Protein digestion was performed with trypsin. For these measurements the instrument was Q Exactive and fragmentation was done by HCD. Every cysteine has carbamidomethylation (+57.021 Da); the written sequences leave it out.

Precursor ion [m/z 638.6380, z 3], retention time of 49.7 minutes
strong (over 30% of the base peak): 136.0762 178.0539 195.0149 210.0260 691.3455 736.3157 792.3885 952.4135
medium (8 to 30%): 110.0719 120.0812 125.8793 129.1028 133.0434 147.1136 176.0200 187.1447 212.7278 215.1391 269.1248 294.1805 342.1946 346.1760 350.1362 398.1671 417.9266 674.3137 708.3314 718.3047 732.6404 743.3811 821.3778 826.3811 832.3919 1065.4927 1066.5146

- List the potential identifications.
  1) LTGDGEYILCTPNGEFK (secure)

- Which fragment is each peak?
  imm(F) at 120.0812 | y1-H2O at 129.1028 | imm(C(cam)) at 133.0434 | imm(Y) at 136.0762 | y1 at 147.1136 | a2 at 187.1447 | b2 at 215.1391 | int. PNG at 269.1248 | y2 at 294.1805 | y6^2 at 346.1760 | int. GEY at 350.1362 | int. PNGE at 398.1671 | y6-NH3 at 674.3137 | y6 at 691.3455 | b7-H2O at 718.3047 | b7 at 736.3157 | y7 at 792.3885 | y8 at 952.4135 | y9 at 1065.4927